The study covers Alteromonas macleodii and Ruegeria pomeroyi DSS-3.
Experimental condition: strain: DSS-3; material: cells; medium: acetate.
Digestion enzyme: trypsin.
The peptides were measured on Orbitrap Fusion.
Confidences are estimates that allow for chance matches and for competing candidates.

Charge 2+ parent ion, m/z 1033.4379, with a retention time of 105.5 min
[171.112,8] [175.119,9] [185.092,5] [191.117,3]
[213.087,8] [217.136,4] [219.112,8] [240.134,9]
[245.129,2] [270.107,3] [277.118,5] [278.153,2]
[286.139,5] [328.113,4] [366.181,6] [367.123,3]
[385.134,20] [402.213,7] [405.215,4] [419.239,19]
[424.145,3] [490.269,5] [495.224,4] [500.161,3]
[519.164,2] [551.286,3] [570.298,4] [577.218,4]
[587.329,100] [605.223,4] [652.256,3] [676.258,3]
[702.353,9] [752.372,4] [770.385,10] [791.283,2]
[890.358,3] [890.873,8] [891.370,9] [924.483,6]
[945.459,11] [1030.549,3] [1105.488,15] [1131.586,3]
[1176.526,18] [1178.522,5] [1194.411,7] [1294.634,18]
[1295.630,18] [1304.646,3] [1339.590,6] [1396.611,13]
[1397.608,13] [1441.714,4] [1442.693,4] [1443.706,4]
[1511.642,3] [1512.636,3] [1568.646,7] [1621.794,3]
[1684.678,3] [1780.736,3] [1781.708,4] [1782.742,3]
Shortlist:
  GLDPDGDGYAC(cam)GWDPAPFR [99%]
Mods: carbamidomethylation on C11; Chemical formula: C91H124N24O30S; Calculated monoisotopic mass: 2064.8636 Da; Mass error: -1.1 ppm; Matched intensity: 65%; Cleavages seen: 13 of 18; Protein match: Excalibur calcium-binding domain-containing protein (SPO2968, Q5LP81); Protein positions: 280-298; Organism: Ruegeria pomeroyi; Stretches of unproven order: G1-L2, P4-D5, G12-W13, P15-A16, P17-F18
Peak annotations: b2 = 171.112, y1 = 175.119, internal-DP-CO = 185.092, internal-DP = 213.087, internal-PF = 245.129, internal-PDG = 270.107, b3 = 286.139, internal-DPD = 328.113, internal-DPDG = 385.134, y3-NH3 = 402.213, y3 = 419.239, internal-C(cam)GWD = 519.164, y5-NH3 = 570.298, y5 = 587.329, internal-PDGDGY = 605.223, b7-H2O = 652.256, y6 = 702.353, b9 = 890.358, y16^2 = 890.873, y16^2 iso1 = 891.370, y8 = 945.459, y9 = 1105.488, y10 = 1176.526, y11 = 1339.590, y12 = 1396.611, y12 iso1 = 1397.608, y13 = 1511.642, y13 iso1 = 1512.636, y14 = 1568.646, y16 = 1780.736
Probably co-isolated: FAFEKFPGSEPYLTTAMK (2+), giving b2 = 219.112, y2 = 278.153, b3 = 366.181, b4 = 495.224, y5 = 551.286, b6 = 770.385, y8 = 924.483, y12 = 1294.634